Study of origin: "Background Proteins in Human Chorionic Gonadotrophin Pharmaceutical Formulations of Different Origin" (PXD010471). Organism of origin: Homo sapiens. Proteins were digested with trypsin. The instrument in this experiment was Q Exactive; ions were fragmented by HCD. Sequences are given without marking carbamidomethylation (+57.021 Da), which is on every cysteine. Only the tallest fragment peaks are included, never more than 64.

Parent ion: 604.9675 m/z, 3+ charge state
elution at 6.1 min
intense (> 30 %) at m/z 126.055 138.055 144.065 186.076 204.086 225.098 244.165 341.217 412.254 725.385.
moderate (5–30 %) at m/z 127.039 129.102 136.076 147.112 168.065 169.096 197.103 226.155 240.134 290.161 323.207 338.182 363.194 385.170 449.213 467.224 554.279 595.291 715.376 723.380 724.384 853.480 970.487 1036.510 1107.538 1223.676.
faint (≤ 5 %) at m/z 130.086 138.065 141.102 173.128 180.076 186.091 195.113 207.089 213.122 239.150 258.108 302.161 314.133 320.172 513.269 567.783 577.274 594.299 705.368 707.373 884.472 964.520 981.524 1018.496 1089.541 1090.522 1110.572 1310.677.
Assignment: HSLEQKPTDAPPK, carrying O-linked sugar of composition HexNAc1Hex1 (+365.132 Da) at an undetermined site
Probability correct: 90%
Neutral mass: 1811.881 Da
Peak identities:
129.10  y1-H2O
130.09  y1-NH3
138.06  HexNAc fragment
141.10  internal-AP-CO
144.07  HexNAc fragment
147.11  y1
168.07  HexNAc-2H2O
169.10  internal-AP
186.08  HexNAc-H2O
195.11  internal-PP
197.10  a2
204.09  HexNAc
207.09  b2-H2O
225.10  b2
226.16  y2-H2O
244.17  y2
258.11  internal-EQ
314.13  internal-PTD
320.17  b3-H2O
323.21  y3-H2O
338.18  b3
341.22  y3
363.19  y7²⁺
385.17  internal-PTDA
412.25  y4
449.21  b4-H2O
467.22  b4
554.28  b10²⁺
577.27  b5-H2O
594.30  b11-NH3²⁺
595.29  b5
705.37  b6-H2O
707.37  y7-H2O
723.38  b6
724.38  Y0²⁺
725.39  y7
853.48  y8
964.52  y9-NH3
981.52  y9
1018.50  b9-H2O
1036.51  b9
1089.54  b10-H2O
1090.52  b10-NH3
1107.54  b10
1110.57  y10
1223.68  y11
1310.68  y12